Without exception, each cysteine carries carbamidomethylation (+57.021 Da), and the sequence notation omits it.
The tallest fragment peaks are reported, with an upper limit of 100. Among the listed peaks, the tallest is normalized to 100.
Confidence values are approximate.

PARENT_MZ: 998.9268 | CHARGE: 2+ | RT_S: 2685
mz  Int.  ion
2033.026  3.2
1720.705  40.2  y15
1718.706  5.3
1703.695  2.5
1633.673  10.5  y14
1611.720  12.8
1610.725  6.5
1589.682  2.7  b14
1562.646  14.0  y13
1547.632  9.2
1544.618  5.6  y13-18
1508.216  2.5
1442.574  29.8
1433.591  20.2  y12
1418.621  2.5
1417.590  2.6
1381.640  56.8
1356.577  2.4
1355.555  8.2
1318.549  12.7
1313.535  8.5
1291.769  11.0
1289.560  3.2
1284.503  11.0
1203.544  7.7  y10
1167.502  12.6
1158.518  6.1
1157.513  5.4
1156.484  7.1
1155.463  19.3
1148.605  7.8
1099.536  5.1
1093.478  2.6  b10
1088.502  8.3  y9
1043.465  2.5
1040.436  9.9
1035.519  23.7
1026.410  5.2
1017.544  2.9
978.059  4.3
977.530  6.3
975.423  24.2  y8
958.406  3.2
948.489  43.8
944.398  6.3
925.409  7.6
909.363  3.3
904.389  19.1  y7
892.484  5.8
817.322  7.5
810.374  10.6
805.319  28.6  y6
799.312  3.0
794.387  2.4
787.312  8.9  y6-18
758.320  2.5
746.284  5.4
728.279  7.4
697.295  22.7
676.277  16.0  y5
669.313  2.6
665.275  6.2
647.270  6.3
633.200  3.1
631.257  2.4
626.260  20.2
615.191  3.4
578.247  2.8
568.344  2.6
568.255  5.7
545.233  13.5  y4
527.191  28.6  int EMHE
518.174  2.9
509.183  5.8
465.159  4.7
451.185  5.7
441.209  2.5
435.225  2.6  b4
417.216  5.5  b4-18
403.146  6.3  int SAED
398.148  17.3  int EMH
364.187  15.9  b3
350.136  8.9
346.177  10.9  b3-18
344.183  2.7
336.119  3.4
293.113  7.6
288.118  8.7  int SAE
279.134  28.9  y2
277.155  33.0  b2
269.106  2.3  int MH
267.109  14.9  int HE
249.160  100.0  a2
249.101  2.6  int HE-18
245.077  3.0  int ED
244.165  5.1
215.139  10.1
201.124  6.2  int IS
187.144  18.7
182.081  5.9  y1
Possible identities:
1. YISAEDDDLAVEMHEPY, secure
Modified residues: none; Precursor mass error: -0.9 ppm; From protein: Splicing factor Cactin (CACTIN, Q8WUQ7); Residues: 314-330; Organism: Homo sapiens

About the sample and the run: The biological source of the sample is Homo sapiens. Sample details: run type: fraction series; material: cell lysate tryptic digest; method: 2D SCX-RP UHPLC-MS/MS, short gradients; fraction: SCX 5 mM salt step. The experiment used HCD for fragmentation.